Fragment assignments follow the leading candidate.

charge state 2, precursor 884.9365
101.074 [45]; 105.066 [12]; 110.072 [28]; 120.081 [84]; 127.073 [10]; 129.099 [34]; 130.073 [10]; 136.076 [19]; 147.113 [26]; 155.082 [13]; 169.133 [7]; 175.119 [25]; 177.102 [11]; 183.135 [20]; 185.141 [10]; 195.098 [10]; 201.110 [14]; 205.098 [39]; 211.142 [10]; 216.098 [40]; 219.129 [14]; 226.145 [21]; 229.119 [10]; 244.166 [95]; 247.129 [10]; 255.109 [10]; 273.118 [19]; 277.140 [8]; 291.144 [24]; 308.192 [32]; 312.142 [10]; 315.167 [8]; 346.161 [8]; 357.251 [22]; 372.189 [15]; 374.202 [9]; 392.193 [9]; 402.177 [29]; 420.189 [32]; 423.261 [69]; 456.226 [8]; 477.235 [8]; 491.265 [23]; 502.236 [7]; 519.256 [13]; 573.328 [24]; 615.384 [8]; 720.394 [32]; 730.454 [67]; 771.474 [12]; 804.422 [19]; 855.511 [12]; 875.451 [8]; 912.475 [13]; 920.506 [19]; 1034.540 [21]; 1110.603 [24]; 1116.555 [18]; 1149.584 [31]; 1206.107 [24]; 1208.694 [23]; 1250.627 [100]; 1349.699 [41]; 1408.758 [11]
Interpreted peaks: [(147.113, "y1"), (244.166, "y2"), (357.251, "y3"), (573.328, "y5"), (720.394, "y6"), (920.506, "y8"), (1149.584, "y10"), (1250.627, "y11"), (1349.699, "y12"), (205.098, "b2"), (420.189, "b4"), (519.256, "b5"), (402.177, "b4-18"), (502.236, "b5-17"), (177.102, "a2"), (392.193, "a4"), (491.265, "a5"), (216.098, "internal SQ"), (255.109, "internal GSQ-18"), (273.118, "internal GSQ"), (315.167, "internal SQV"), (372.189, "internal GSQV"), (477.235, "internal IFSE"), (120.081, "imm F")]
Peptide call: FGSQVTDNSIFSELPK
Match probability: 90%
Modified residues: none
Molecular formula: C79H121N19O27
Monoisotopic mass: 1767.8679 Da
Precursor mass error: -5.4 ppm
Intensity explained: 49%
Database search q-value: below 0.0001
Measured neutral mass: 1767.858 Da
Order not shown by the fragments: F1-G2, S3-Q4, D7-N8, S9-I10, S12-E13

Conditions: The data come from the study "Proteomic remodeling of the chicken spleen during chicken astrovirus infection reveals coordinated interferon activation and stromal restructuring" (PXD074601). Sample species: Gallus gallus. Conditions of this sample: strain: specific-pathogen-free White Leghorn; material: spleen; time: 4 days post-infection. Peptides were produced with trypsin as the protease. Acquired on Q Exactive.